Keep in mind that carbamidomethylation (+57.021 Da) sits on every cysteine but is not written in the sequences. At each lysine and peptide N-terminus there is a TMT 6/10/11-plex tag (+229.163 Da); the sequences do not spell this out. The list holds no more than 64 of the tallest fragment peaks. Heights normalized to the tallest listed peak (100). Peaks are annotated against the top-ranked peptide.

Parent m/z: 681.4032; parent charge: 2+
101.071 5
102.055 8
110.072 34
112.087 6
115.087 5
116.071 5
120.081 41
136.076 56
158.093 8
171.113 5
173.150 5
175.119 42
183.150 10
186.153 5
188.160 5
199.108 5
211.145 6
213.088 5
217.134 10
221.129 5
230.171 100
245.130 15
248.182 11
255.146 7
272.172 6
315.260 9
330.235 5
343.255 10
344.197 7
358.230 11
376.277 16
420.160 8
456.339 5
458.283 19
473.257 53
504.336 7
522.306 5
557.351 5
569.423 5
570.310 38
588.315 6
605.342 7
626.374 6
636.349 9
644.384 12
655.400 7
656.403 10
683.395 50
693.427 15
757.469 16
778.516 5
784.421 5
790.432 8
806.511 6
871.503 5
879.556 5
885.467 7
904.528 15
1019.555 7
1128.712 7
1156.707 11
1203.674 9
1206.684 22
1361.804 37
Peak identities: y1 +R = 175.119; y5 = 605.342; y8 +VSL = 904.528; y9 +D = 1019.555; b1 +L = 343.255; b2 +D = 458.283; b3 +V = 557.351; b4 +S = 644.384; b5 +L = 757.469; y1-NH3 = 158.093; y3-NH3 = 344.197; y5-NH3 = 588.315; b4-H2O = 626.374; a1 = 315.260; parent = 1361.804; imm R-NH3 = 112.087; imm F = 120.081; cleaved tag = 230.171
Assignment: LDVSLPFVSR
Estimated confidence: confident
PTMs: only the fixed ones; Calculated monoisotopic mass: 1360.7917 Da; Mass error: +0.1 ppm; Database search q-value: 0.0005; Protein: Mediator of DNA damage checkpoint protein 1 (MDC1, Q14676); Taxon: Homo sapiens; Observed mass: 1360.792 Da; Order not shown by the fragments: P6-S9

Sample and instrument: Material from Homo sapiens was analysed. Digestion of the proteins employed trypsin. Mass spectrometer used: Q Exactive HF-X. Fragment peaks have been charge-reduced to 1+ wherever their charge could be determined.